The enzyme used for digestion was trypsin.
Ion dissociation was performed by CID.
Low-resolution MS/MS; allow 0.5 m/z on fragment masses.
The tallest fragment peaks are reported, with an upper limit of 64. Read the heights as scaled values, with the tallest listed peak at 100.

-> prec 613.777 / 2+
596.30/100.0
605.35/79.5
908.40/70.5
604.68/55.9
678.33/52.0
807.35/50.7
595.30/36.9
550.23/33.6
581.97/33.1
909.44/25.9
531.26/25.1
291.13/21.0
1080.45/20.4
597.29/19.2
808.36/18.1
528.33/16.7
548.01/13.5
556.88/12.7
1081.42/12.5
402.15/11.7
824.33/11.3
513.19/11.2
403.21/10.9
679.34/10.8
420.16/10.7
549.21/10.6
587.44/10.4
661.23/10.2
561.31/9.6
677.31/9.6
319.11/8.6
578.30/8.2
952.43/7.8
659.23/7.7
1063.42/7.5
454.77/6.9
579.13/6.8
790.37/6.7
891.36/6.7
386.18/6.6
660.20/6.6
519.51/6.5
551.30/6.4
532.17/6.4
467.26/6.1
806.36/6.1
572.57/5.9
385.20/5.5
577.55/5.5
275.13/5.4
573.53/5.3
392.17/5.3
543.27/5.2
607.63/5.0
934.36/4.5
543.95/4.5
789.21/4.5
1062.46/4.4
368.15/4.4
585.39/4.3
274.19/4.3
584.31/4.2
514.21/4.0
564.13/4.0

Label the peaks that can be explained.
275.13 -> y2, 291.13 -> a4, 319.11 -> b4, 385.20 -> y3-H2O, 386.18 -> y3-NH3, 392.17 -> a5, 402.15 -> b5-H2O, 403.21 -> y3, 420.16 -> b5, 454.77 -> y7^2+, 528.33 -> y8^2+, 531.26 -> b6-H2O, 550.23 -> y4, 551.30 -> y4 M+1, 556.88 -> y9^2+, 585.39 -> y10^2+, 604.68 -> parent-H2O^2+, 659.23 -> b7-H2O, 661.23 -> y5-NH3, 677.31 -> b7, 678.33 -> y5, 679.34 -> y5 M+1, 790.37 -> y6-NH3, 806.36 -> b8-H2O, 807.35 -> y6, 808.36 -> y6 M+1, 824.33 -> b8, 891.36 -> y7-NH3, 908.40 -> y7, 909.44 -> y7 M+1, 934.36 -> b9-H2O, 952.43 -> b9, 1062.46 -> b10-H2O, 1063.42 -> b10-NH3, 1080.45 -> b10, 1081.42 -> b10 M+1

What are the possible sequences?
GGGFTEQM[+15.9949]QQK (firm)

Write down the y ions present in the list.
y2, y3, y4, y5, y6, y7, y8, y9 and y10.

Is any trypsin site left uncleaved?
None.

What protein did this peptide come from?
Peptidyl-prolyl cis-trans isomerase A (ppiA, P0AFL5), residues 81 to 91.

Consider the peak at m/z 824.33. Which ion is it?
What appears at m/z 824.33 is b8, namely the first 8 residues (GGGFTEQM), charge 1+.